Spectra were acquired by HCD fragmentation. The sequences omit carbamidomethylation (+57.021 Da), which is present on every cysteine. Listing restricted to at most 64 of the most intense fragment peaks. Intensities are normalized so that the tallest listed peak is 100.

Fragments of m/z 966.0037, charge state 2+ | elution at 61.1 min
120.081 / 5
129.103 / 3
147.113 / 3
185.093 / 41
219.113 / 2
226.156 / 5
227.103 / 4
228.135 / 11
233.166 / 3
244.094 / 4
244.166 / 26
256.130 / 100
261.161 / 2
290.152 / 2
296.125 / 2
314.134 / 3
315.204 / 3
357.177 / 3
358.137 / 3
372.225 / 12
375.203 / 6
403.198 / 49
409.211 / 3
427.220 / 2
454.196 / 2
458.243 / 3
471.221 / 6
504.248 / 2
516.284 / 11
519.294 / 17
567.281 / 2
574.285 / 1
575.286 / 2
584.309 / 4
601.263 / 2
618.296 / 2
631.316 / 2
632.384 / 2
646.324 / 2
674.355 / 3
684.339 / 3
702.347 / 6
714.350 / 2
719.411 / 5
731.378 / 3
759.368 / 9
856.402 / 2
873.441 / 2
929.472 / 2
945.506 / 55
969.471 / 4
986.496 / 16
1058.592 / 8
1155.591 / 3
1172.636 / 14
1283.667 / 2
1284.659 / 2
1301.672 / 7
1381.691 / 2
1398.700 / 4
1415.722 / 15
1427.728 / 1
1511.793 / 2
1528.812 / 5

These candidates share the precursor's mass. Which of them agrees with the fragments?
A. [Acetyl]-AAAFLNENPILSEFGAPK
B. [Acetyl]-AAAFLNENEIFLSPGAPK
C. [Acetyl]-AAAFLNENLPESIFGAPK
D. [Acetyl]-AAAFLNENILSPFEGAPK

C - [Acetyl]-AAAFLNENLPESIFGAPK. Match counts for b and y ions: 16 for A, 14 for B, 19 for C and 17 for D.

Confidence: 99%
Identified fragments: 120.081 F immonium; 129.103 y1-18; 147.113 y1; 185.093 b2; 219.113 AF internal; 226.156 y2-18; 227.103 PE internal; 228.135 a3; 233.166 FL-28 internal; 244.094 NE internal; 244.166 y2; 256.130 b3; 261.161 FL internal; 290.152 AAF internal; 296.125 PES-18 internal; 314.134 PES internal; 315.204 y3; 357.177 LNE internal; 358.137 NEN internal; 372.225 y4; 375.203 a4; 403.198 b4; 427.220 LPES internal; 471.221 LNEN internal; 504.248 FLNE internal; 516.284 b5; 519.294 y5; 574.285 PESIF internal; 632.384 y6; 719.411 y7; 731.378 a7; 759.368 b7; 945.506 y9; 969.471 b9-17; 986.496 b9; 1058.592 y10; 1172.636 y11; 1283.667 y12-18; 1284.659 y12-17; 1301.672 y12; 1398.700 y13-17; 1415.722 y13; 1528.812 y14